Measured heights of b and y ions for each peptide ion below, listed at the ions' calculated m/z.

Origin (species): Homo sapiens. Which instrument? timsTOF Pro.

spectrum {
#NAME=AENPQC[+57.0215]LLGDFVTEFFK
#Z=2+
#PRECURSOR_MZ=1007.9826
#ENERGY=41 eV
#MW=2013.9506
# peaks
315.130 693 = b3
441.250 423 = y3
540.241 999 = b5
570.292 513 = y4
671.340 747 = y5
700.272 432 = b6
770.408 720 = y6
813.356 351 = b7
917.477 486 = y7
926.440 405 = b8
983.461 189 = b9
1032.504 720 = y8
1089.525 675 = y9
1098.488 198 = b10
1202.609 495 = y10
1574.716 468 = b14
}

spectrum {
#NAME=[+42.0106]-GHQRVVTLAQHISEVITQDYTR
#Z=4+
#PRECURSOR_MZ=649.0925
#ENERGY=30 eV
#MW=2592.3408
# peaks
341.661 581 = y5^2
392.185 372 = y6^2
448.727 385 = y7^2
498.261 439 = y8^2
562.783 351 = y9^2
635.344 422 = b11^2
735.402 393 = b13^2
783.363 999 = y6
799.924 343 = b14^2
849.458 439 = b15^2
896.447 397 = y7
933.526 393 = b8
995.516 334 = y8
1124.558 443 = y9
1159.598 289 = b20^2
}

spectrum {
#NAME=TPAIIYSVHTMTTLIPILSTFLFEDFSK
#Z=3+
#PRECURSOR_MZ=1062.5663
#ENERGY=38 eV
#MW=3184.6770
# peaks
234.145 493 = y2
270.145 656 = b3
381.213 223 = y3
383.229 590 = b4
496.240 319 = y4
496.313 518 = b5
625.283 229 = y5
708.863 728 = b13^2
746.408 559 = b7
765.405 999 = b14^2
772.351 301 = y6
772.406 572 = y13^2
821.947 686 = b15^2
828.948 566 = y14^2
885.435 289 = y7
983.558 566 = b18^2
1133.551 319 = y9
1220.583 361 = y10
1543.804 572 = y13
}

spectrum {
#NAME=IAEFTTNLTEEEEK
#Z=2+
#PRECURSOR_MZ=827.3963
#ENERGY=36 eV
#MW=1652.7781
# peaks
276.155 999 = y2
314.171 406 = b3
405.198 618 = y3
461.239 631 = b4
534.241 637 = y4
562.287 325 = b5
764.331 331 = y6
777.378 125 = b7
877.415 300 = y7
991.458 418 = y8
1092.505 793 = y9
}

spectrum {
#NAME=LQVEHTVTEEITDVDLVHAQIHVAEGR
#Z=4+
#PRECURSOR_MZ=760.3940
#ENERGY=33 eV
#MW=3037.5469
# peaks
232.140 115 = y2
242.150 392 = b2
341.218 230 = b3
432.220 230 = y4
454.745 726 = b8^2
455.249 484 = y8^2
490.767 158 = y9^2
519.267 480 = b9^2
531.289 338 = y5
559.297 469 = y10^2
583.788 999 = b10^2
607.320 384 = b5
608.831 573 = y11^2
640.330 327 = b11^2
665.373 377 = y12^2
668.347 146 = y6
690.854 284 = b12^2
708.367 161 = b6
722.886 330 = y13^2
748.367 430 = b13^2
772.421 423 = y14^2
781.432 146 = y7
807.436 330 = b7
829.934 926 = y15^2
880.458 230 = y16^2
908.484 269 = b8
909.490 150 = y8
937.000 177 = y17^2
980.527 330 = y9
1001.521 715 = y18^2
1037.526 108 = b9
1117.586 73 = y10
1166.569 42 = b10
1279.653 419 = b11
}

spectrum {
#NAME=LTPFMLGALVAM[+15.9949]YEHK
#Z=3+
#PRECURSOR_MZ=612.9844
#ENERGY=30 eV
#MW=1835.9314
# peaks
284.172 999 = y2
397.679 620 = y6^2
539.273 655 = y9^2
576.278 253 = y4
590.301 465 = b5
624.326 505 = y11^2
689.846 775 = y12^2
703.385 316 = b6
723.313 517 = y5
794.350 672 = y6
811.907 419 = y14^2
862.431 586 = y15^2
893.419 425 = y7
1006.503 413 = y8
1134.561 339 = y10
}

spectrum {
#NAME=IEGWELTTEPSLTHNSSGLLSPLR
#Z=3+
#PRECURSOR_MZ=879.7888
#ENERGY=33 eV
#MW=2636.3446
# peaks
300.155 815 = b3
486.235 651 = b4
615.277 263 = b5
641.349 999 = y12^2
728.361 322 = b6
755.477 237 = y7
789.934 263 = y15^2
829.409 59 = b7
854.455 59 = y16^2
904.979 572 = y17^2
929.541 125 = y9
955.503 710 = y18^2
1012.045 453 = y19^2
1043.584 302 = y10
1076.566 276 = y20^2
}